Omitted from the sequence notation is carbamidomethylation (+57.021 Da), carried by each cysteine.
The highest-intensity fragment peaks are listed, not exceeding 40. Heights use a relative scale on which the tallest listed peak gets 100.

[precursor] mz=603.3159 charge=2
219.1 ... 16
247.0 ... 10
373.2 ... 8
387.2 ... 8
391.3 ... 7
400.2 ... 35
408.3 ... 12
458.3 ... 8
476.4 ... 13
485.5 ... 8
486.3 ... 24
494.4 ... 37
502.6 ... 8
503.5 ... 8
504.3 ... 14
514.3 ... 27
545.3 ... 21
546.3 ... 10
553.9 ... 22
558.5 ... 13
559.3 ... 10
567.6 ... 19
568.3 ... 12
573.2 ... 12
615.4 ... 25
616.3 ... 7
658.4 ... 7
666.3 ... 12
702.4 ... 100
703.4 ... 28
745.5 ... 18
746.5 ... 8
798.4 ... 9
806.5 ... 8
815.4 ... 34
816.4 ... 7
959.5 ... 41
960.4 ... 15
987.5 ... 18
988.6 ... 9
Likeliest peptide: VFGSISTNPQR
Reliability: confident
Modified residues: none
Chemical formula: C52H84N16O17
Precursor mass error: -2.3 ppm
Bond coverage: 7 of 10
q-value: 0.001
Protein match: RRM domain-containing protein (TCDM_04390, V5B118)
Observed mass: 1204.617 Da
Matched peaks: a2 (219.1), b2 (247.0), b4-H2O (373.2), b4 (391.3), y3 (400.2), y7++ (408.3), b5-H2O (486.3), b5 (504.3), y4 (514.3), y10++ (553.9), b6-H2O (573.2), y5 (615.4), y5 13C (616.3), y6 (702.4), y6 13C (703.4), y7-NH3 (798.4), b8 (806.5), y7 (815.4), y7 13C (816.4), y9 (959.5), y9 13C (960.4)

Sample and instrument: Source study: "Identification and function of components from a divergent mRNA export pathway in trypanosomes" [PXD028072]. Source organism: Trypanosoma cruzi Dm28c. Experimental condition: strain: Dm28c; genotype: wild type. Digestion enzyme: trypsin. Analysis was carried out on LTQ Orbitrap XL ETD. The fragment scans are low resolution (about ±0.5 m/z).